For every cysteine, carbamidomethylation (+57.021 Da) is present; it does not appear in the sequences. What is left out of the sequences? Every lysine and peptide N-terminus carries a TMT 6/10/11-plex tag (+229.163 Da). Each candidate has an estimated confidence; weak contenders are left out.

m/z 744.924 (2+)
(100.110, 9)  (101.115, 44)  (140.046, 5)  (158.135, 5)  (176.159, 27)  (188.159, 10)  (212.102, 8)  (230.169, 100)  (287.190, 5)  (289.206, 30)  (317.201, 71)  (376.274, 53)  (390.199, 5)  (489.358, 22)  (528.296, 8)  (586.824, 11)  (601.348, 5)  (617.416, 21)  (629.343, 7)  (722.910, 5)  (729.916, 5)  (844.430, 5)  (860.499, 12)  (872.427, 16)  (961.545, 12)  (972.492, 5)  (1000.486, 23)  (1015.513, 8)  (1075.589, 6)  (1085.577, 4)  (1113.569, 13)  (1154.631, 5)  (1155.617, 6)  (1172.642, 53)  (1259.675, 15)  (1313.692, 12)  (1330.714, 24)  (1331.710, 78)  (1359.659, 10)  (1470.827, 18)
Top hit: SPNTNEQIK 0.99
Modifications: only the fixed ones
Molecular formula: C58[13C]8H111N15[15N]2O21
Theoretical neutral mass: 1487.8350 Da
Share of listed intensity explained: 63%
Backbone bonds with an ion: 7 of 8
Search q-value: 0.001
Source protein: VWFA domain-containing protein (NEMVEDRAFT_v1g207953, A7S7E3)
Protein positions: 4545-4553
Taxon: Nematostella vectensis
Fragment annotation: 376.274 y1, 489.358 y2, 617.416 y3, 860.499 y5, 961.545 y6, 1075.589 y7, 1172.642 y8, 586.824 y8++, 317.201 b1, 528.296 b3, 629.343 b4, 872.427 b6, 1000.486 b7, 1113.569 b8, 1154.631 y8-H2O, 1155.617 y8-NH3, 289.206 a1, 601.348 a4, 844.430 a6, 972.492 a7, 1085.577 a8, 212.102 int. PN, 230.169 whole tag

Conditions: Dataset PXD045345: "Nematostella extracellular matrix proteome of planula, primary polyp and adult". Species of origin: Nematostella vectensis. Sample details: material: decellularized mesoglea (extracellular matrix). Digestion enzyme: trypsin. Measurements were performed with Q Exactive as the instrument.